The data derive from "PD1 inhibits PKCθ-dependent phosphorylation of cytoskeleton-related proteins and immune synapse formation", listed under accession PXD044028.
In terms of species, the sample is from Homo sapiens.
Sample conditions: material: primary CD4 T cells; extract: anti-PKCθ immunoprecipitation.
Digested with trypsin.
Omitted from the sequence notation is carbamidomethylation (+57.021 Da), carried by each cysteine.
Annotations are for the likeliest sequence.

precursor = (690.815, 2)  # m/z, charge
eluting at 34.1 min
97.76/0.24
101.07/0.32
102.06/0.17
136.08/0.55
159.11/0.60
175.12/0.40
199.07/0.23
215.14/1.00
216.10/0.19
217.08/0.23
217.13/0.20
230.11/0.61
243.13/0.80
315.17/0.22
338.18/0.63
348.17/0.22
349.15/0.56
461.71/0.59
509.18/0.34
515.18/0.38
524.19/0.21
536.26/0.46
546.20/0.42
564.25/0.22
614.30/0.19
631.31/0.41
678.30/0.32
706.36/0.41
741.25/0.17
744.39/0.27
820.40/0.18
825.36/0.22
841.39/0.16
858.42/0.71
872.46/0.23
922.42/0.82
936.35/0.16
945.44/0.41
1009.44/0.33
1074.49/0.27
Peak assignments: a2+ at 215.14, y7+ at 922.42, b2+ at 243.13, y7-CH4SO+ at 858.42, y7++ at 461.71, y1+ at 175.12, y8+ at 1009.44, Imm-Q at 101.07, y5+ at 678.30, y9-CH4SO+ at 1074.49, y4+ at 564.25, y6+ at 825.36, y5-CH4SO+ at 614.30, Imm-E at 102.06
Peptide candidates:
1) LEESPFNNQM(ox)R: confident, 99%
Elemental formula: C57H89N17O21S; Calculated mass: 1379.6140 Da; Explained intensity: 42%; Backbone bonds with an ion: 7 of 10; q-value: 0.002; Protein match: Telomerase protein component 1 (TEP1, Q99973); Location: 1341-1351; Neutral mass: 1379.615 Da; Order not fixed by the main ion series: L1-E2, N8-M10